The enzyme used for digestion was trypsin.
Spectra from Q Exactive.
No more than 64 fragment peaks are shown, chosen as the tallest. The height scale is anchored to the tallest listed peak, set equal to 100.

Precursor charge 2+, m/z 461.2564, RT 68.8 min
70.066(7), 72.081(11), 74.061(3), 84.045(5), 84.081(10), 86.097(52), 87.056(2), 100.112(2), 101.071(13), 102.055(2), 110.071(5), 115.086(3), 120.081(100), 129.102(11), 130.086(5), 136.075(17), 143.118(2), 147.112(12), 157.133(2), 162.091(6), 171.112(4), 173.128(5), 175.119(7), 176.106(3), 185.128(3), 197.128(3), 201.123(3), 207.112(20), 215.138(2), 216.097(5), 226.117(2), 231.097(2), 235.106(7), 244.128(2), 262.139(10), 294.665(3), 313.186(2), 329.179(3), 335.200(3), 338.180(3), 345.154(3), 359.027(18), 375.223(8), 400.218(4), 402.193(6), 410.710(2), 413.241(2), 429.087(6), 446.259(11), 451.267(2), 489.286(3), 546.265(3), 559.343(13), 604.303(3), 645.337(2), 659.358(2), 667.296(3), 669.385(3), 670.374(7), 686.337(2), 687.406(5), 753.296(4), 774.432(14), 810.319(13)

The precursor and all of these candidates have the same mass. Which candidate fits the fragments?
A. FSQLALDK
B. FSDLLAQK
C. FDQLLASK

A, that is, FSQLALDK.

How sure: 0.99
Fragment annotation: 84.045 [immonium Q-NH3], 84.081 [immonium K-NH3], 86.097 [immonium L/I], 101.071 [immonium Q], 120.081 [immonium F], 129.102 [y1-H2O], 130.086 [y1-NH3], 147.112 [y1], 157.133 [int LA-CO], 185.128 [int LA], 207.112 [a2], 216.097 [int SQ], 235.106 [b2], 244.128 [y2-H2O], 262.139 [y2], 313.186 [int QLA], 329.179 [int SQL], 335.200 [y6-H2O++], 345.154 [b3-H2O], 375.223 [y3], 400.218 [int SQLA], 413.241 [int LALD], 446.259 [y4], 559.343 [y5], 669.385 [y6-H2O], 670.374 [y6-NH3], 687.406 [y6], 774.432 [y7]